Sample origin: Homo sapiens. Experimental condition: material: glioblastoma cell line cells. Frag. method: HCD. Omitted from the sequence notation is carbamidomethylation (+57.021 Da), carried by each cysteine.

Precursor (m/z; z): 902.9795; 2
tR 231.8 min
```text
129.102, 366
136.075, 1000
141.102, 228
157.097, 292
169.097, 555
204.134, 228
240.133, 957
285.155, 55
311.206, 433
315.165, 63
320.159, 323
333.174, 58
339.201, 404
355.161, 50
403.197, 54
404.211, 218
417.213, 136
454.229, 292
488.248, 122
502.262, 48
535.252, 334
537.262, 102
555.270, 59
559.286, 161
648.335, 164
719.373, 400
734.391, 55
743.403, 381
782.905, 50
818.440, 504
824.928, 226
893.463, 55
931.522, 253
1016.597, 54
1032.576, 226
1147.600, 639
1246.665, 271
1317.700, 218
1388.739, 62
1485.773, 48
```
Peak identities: y2 = 204.134, y3 = 333.174, y4 = 404.211, y5 = 535.252, y6 = 648.335, y7 = 719.373, y8 = 818.440, y9 = 931.522, y10 = 1032.576, y11 = 1147.600, y12 = 1246.665, y13 = 1317.700, y14 = 1388.739, y15²⁺ = 743.403, y16²⁺ = 824.928, b1 = 157.097, b2 = 320.159, b3 = 417.213, b4 = 488.248, b5 = 559.286, y3-H2O = 315.165, y15-H2O²⁺ = 734.391, a1 = 129.102, internal PA-CO = 141.102, internal PA = 169.097, internal PAA = 240.133, internal PAAV = 339.201, internal YPAA = 403.197, internal PAAVD = 454.229, Y immonium = 136.075
Best match: [+43.0058]-LYPAAVDTIVAIMAEGK
Assignment confidence: almost certain
Modified residues: carbamylation on the N-terminus | Precursor mass error: +0.2 ppm | Protein match: Malignant T-cell-amplified sequence 1 (MCTS1, Q9ULC4) | Taxon: Homo sapiens